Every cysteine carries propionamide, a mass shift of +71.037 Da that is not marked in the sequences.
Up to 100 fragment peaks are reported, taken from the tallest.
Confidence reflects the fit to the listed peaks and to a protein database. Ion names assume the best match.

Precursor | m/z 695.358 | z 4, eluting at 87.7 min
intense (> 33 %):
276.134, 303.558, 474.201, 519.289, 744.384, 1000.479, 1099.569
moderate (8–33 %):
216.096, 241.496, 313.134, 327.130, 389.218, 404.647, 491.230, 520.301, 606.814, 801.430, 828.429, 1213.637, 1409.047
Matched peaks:
519.289,y(4)+
828.429,y(7)+ +ATH
1000.479,y(9)+ +GD
1099.569,y(10)+ +V
606.814,y(11)++ +L
744.384,y(13)++ +FQ
216.096,b(2)+ +QS
491.230,b(5)+ +GAF
327.130,b(4)-NH3+
474.201,b(5)-NH3+
276.134,int. FQ
389.218,int. IFQ
Best candidate: QSGAFLSTSEGLIFQLVGDATHPQFK, 90%
Modifications: none
Monoisotopic mass: 2777.4024 Da
Explained intensity: 69%
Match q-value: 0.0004
Protein's organism: Bos taurus
Observed mass: 2777.403 Da

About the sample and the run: Derived from Bos taurus. The sample: strain: German Holstein; material: kidney cortex and medulla; medium: total mixed ration, 15% crude protein. The proteins were cleaved with trypsin. Instrument | Q Exactive HF.